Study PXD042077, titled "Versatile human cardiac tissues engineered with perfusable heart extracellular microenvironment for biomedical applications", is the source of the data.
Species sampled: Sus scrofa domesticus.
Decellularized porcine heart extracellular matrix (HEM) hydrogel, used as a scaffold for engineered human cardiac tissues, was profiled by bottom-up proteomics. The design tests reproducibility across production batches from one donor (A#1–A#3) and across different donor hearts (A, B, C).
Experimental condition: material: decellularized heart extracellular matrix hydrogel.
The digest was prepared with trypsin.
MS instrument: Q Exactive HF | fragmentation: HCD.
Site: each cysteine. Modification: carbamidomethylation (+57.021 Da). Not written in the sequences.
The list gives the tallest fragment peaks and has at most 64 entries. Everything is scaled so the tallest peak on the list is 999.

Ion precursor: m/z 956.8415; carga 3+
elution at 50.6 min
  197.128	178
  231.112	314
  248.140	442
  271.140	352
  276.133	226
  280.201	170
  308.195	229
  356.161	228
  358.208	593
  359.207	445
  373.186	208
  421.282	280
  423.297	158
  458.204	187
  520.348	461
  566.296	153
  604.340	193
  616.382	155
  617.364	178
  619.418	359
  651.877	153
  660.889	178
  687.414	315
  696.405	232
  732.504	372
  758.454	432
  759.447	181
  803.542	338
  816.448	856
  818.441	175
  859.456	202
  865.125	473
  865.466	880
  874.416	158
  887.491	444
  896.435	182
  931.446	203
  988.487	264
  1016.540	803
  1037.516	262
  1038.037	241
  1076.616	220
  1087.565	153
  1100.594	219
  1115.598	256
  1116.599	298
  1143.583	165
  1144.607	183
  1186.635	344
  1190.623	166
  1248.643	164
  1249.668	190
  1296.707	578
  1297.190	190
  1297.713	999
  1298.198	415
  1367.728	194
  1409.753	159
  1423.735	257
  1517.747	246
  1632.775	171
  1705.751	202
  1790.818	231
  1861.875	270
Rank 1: QFPPILVVLASADSEDAVEEAAEALRK
Conf.: very high
Lower-ranked matches: none found
Formula: C127H206N32O43
Intensity explained: 49%
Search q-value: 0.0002
Fragment ions: y(5) at 616.382, y(6) at 687.414, y(7) at 758.454, y(8) at 887.491, y(9) at 1016.540, y(10) at 1115.598, y(11) at 1186.635, y(14) at 1517.747, y(15) at 1632.775, y(17) at 1790.818, y(18) at 1861.875, y(18)++ at 931.446, y(20)++ at 1037.516, y(22)++ at 1143.583, y(24)++ at 1248.643, y(25)++ at 1297.190, y(25)+++ at 865.125, b(2) at 276.133, b(3) at 373.186, b(6) at 696.405, b(3)-NH3 at 356.161, b(5)-NH3 at 566.296, a(2) at 248.140, int(PPI) at 308.195, int(PPIL) at 421.282, int(PILV) at 423.297, int(PPILV) at 520.348, int(PPILVV) at 619.418, y(25)+++ isotope at 865.466, y(10) isotope at 1116.599